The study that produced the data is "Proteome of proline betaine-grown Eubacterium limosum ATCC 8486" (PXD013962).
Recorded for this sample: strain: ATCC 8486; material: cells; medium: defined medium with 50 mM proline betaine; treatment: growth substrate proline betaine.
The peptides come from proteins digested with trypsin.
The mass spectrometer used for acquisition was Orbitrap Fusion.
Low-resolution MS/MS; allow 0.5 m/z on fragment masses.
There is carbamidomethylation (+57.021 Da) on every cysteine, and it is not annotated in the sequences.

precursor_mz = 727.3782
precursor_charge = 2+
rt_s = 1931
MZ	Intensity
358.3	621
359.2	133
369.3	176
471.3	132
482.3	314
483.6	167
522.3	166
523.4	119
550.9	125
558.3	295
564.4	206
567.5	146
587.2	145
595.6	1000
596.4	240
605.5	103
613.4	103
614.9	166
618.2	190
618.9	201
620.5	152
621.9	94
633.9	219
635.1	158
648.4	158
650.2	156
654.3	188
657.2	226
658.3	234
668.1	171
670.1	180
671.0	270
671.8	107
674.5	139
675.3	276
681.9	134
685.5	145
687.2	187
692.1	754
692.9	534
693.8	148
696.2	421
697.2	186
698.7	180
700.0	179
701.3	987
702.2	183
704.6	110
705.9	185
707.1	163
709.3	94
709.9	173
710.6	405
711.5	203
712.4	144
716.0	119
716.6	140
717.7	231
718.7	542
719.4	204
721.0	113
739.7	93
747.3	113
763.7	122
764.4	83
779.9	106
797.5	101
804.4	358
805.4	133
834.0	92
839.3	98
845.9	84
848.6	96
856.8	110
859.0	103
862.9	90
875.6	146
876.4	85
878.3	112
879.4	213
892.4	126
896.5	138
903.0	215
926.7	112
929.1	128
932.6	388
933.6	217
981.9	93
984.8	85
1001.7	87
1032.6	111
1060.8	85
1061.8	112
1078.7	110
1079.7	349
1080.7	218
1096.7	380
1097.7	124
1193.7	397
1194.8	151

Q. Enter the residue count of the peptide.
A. Length: 14 residues.

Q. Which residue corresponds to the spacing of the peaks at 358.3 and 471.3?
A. Gap: 113.0 | Match: leucine or isoleucine (L/I) | Residue mass: 113.1

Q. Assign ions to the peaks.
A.
y4+: 358.3
y5+ +L: 471.3
y8+ +FVS: 804.4
y9+ +A: 875.6
y10+ +G: 932.6
y11+ +F: 1079.7
y12+ +N: 1193.7
b4+: 522.3
b7+ +GAF: 797.5
b8+ +V: 896.5
b10+ +SL: 1096.7
parent-H2O++: 718.7
y4+ 13C: 359.2
y8+ 13C: 805.4
y9+ 13C: 876.4
y10+ 13C: 933.6
y11+ 13C: 1080.7
b10+ 13C: 1097.7
y12+ 13C: 1194.8

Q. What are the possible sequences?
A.
* IM[+15.9949]NFGAFVSLPGGK [99%]

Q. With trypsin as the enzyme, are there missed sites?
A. Zero.

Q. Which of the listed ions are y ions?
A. y4, y5, y8, y9, y10, y11 and y12.